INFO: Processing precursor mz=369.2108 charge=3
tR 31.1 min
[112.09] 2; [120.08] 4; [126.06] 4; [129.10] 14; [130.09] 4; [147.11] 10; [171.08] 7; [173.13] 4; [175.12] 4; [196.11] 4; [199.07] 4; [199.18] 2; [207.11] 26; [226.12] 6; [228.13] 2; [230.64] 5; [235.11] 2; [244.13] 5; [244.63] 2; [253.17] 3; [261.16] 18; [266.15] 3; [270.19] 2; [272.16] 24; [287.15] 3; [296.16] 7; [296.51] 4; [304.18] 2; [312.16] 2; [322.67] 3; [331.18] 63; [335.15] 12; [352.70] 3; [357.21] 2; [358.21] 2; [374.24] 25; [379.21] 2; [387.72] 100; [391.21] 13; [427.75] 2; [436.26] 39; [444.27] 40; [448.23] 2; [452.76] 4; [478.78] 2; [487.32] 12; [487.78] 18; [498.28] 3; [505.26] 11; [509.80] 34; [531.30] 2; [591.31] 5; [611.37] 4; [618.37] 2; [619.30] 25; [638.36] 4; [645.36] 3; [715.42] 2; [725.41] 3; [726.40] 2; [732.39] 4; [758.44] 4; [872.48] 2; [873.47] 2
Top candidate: SFRPMILNK (prob. 99%)
Chemical formula: C50H84N14O12S
Precursor error: -0.7 ppm
Intensity explained: 41%
Bonds covered: 8 of 8
Order taken from the database: none
What each peak is: Imm-R-NH3 at 112.09, Imm-F at 120.08, y1-H2O at 129.10, y1-NH3 at 130.09, y1 at 147.11, b3^2 at 196.11, a2 at 207.11, b2 at 235.11, y2-NH3 at 244.13, b4^2 at 244.63, y2 at 261.16, y3-NH3 at 357.21, y6^2 at 358.21, y3 at 374.24, b3 at 391.21, y7-NH3^2 at 427.75, y7^2 at 436.26, y4 at 487.32, int RPMI at 498.28, y8^2 at 509.80, a5 at 591.31, y5 at 618.37, b5 at 619.30, y6 at 715.42, b6 at 732.39

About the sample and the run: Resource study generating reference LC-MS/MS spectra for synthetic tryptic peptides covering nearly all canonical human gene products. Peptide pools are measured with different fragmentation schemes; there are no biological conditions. Recorded for this sample: run type: standard. Fragmentation used: HCD. The peptides are synthetic standards.